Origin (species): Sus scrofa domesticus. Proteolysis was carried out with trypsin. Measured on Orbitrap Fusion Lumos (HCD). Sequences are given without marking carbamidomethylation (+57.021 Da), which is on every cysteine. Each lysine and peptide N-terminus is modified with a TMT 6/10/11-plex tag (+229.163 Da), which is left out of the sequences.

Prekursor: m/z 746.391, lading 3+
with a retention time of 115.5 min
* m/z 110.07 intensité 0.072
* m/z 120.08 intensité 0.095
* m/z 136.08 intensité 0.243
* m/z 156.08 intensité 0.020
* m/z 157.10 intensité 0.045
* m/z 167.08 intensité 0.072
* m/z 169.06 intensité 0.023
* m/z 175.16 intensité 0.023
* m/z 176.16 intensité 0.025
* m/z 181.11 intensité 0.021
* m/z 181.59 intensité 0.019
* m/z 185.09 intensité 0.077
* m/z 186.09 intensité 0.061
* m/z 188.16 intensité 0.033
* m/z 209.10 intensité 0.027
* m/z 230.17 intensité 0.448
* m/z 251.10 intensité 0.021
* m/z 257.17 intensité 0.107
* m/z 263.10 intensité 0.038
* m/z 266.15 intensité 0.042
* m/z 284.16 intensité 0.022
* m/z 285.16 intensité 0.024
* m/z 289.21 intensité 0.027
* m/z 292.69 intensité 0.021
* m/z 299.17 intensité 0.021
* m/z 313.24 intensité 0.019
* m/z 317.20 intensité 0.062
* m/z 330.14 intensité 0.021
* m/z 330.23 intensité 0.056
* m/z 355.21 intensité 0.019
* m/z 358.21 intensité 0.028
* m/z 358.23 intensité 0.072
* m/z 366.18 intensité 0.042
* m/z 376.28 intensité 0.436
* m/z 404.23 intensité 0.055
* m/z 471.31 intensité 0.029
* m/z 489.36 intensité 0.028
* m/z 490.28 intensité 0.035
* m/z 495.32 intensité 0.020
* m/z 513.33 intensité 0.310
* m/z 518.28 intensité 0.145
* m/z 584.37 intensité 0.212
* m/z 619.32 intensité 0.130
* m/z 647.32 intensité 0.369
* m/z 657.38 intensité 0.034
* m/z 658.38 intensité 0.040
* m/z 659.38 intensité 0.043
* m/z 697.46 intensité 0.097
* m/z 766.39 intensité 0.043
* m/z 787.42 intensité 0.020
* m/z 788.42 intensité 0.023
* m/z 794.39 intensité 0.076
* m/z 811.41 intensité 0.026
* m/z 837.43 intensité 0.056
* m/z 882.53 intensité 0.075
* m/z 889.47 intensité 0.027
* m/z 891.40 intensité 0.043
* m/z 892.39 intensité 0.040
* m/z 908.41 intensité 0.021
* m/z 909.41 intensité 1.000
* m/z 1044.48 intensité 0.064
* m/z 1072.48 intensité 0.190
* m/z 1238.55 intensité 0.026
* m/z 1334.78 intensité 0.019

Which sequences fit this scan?
SSNEFDYPSVGQLAHK - 0.99

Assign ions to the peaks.
ion	m/z
y1 +K	376.28
y2 +H	513.33
y2(2+)	257.17
y3 +A	584.37
y3(2+)	292.69
y4 +L	697.46
y6 +GQ	882.53
b1 +S	317.20
b2 +S	404.23
b3 +N	518.28
b4 +E	647.32
b5 +F	794.39
b6 +D	909.41
b7 +Y	1072.48
y2-H2O	495.32
b6-H2O	891.40
b6-NH3	892.39
b9-H2O	1238.55
a1	289.21
a3	490.28
a4	619.32
a5	766.39
a7	1044.48
int. VG	157.10
int. PS-H2O	167.08
int. AH-CO	181.11
int. PS	185.09
int. GQ	186.09
int. AH	209.10
int. FD	263.10
int. PSV-H2O	266.15
int. PSV	284.16
int. VGQ	285.16
int. GQL	299.17
H immonium	110.07
F immonium	120.08
Y immonium	136.08
cleaved tag	230.17

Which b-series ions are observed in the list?
b1, b2, b3, b4, b5, b6 and b7.

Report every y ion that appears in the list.
y1, y2, y3, y4 and y6.

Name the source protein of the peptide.
Integrin beta-2 (ITGB2, P53714), residues 295 to 310 (other genes whose proteins hold it: 15).

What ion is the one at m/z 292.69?
What appears at m/z 292.69 is y3(2+), namely the last 3 residues (AHK), charge 2+.